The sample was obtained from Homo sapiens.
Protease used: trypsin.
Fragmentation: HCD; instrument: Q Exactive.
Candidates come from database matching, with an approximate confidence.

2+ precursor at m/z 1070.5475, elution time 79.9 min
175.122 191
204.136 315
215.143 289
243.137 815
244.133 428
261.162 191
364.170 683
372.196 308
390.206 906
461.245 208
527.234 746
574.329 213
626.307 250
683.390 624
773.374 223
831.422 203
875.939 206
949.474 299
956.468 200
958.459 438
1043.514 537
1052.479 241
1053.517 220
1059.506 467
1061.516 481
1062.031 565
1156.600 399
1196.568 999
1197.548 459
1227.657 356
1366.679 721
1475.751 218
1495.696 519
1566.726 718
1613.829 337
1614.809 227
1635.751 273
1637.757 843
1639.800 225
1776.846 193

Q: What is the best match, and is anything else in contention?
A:
1) ELFIAAEGIHTGQFVYC[Carbamidomethyl]GK | 0.99

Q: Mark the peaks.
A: 204.136 -> y2, 364.170 -> y3, 527.234 -> y4, 626.307 -> y5, 773.374 -> y6, 958.459 -> y8, 1059.506 -> y9, 1196.568 -> y10, 1366.679 -> y12, 1495.696 -> y13, 1566.726 -> y14, 1637.757 -> y15, 875.939 -> y16++, 949.474 -> y17++, 243.137 -> b2, 390.206 -> b3, 574.329 -> b5, 831.422 -> b8, 1613.829 -> b15, 372.196 -> b3-H2O, 215.143 -> a2, 1061.516 -> precursor-H2O++, 1062.031 -> precursor-NH3++, 261.162 -> internal LF

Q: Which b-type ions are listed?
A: b2, b3, b5, b8 and b15.